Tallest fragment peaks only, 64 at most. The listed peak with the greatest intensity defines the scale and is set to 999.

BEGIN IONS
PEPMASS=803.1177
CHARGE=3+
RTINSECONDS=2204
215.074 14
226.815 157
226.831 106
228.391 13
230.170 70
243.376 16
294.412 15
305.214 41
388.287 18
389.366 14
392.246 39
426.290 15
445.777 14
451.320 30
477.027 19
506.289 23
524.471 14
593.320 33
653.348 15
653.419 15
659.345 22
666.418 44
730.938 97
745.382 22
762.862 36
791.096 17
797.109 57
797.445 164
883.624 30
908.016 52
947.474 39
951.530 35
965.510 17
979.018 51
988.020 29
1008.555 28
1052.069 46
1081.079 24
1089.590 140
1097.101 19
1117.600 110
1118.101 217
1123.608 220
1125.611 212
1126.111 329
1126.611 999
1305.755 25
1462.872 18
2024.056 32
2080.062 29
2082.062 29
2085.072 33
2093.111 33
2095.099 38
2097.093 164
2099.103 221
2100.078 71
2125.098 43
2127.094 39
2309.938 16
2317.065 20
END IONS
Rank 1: [TMTpro]-SNSPQEERYEK[TMTpro]K[TMTpro] (prob. 99%)
Formula: C86[13C]21H174N22[15N]6O33 | Calculated mass: 2406.3325 Da | Mass error: -0.5 ppm | Explained intensity: 18% | Bonds covered: 7 of 11 | Measured neutral mass: 2406.331 Da | Residues the ladder does not order: P4-E6, R8-E10
Explained peaks: whole tag at 305.214 | b1 at 392.246 | y1 at 451.320 | b2 at 506.289 | b3 at 593.320 | y5 2+ at 666.418 | y6 2+ at 730.938 | b10 2+ at 762.862 | prec-H2O 3+ at 797.109 | prec-NH3 3+ at 797.445 | y2 at 883.624 | y9 2+ at 908.016 | b6 at 947.474 | y10 2+ at 951.530 | b11 2+ at 979.018 | y11 2+ at 1008.555

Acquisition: The protease here was trypsin. The peptides were measured on Orbitrap Fusion Lumos.